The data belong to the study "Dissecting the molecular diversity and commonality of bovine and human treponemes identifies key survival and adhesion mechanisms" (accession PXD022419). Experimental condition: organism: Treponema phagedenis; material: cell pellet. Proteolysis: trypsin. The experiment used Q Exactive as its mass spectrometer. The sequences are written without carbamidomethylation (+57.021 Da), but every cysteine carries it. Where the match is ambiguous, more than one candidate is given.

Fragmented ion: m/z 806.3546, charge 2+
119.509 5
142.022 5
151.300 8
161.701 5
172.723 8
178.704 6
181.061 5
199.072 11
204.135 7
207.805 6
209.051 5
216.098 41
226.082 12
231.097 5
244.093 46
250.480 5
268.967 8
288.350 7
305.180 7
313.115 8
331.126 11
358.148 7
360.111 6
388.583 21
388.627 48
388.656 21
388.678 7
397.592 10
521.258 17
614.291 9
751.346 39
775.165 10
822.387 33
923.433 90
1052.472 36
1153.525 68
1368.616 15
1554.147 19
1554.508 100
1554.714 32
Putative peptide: NESQTETATESETGK
Est. probability: 0.99
Formula: C62H102N18O32
Calculated monoisotopic mass: 1610.6908 Da
Error: +2.4 ppm
Backbone bonds with an ion: 10 of 14
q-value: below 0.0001
Precursor neutral mass: 1610.695 Da
Residues whose order the peaks leave open: N1-E2, T9-E10, S11-E12, G14-K15
Explained peaks:
- 204.135: y2
- 216.098: a2
- 226.082: b2-18
- 231.097: int. TE
- 244.093: b2
- 305.180: y3
- 313.115: b3-18
- 331.126: b3
- 521.258: y5
- 751.346: y7
- 822.387: y8
- 923.433: y9
- 1052.472: y10
- 1153.525: y11
- 1368.616: y13